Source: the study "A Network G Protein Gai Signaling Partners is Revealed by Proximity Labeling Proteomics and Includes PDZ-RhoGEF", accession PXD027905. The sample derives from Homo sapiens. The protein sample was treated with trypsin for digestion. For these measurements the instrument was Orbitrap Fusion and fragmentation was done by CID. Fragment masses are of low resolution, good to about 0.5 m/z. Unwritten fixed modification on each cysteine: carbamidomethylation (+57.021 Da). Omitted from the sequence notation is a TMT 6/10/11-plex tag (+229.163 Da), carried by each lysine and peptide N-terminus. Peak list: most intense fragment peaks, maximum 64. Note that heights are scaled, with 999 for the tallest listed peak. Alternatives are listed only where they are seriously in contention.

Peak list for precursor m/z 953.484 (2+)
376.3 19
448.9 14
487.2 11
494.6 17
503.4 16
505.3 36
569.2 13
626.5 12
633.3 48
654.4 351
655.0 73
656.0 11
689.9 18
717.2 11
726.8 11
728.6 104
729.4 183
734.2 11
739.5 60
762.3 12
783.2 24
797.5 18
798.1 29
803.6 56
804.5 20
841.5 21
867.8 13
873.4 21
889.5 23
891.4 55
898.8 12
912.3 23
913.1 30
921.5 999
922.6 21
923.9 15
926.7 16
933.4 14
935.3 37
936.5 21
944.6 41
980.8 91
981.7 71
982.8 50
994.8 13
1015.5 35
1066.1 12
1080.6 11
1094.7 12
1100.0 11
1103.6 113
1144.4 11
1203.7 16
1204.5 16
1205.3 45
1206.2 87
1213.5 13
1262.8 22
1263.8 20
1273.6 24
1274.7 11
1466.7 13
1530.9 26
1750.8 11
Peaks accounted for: 376.3 y1 | 891.4 y5 | 1103.6 y7 | 1015.5 b8 | 873.4 y5-H2O | 944.6 prec-H2O^2
Peptide matches:
1. AM(+15.99)GQGLPDEEQEK (0.99)
Theoretical neutral mass: 1904.9555 Da; Matched intensity: 9%; Bond coverage: 3 of 12; Protein match: Ribosomal biogenesis protein LAS1L (LAS1L, Q9Y4W2); Residues: 487-499; Taxon: Homo sapiens; Order taken from the database: A1-L6, P7-D8, E9-E12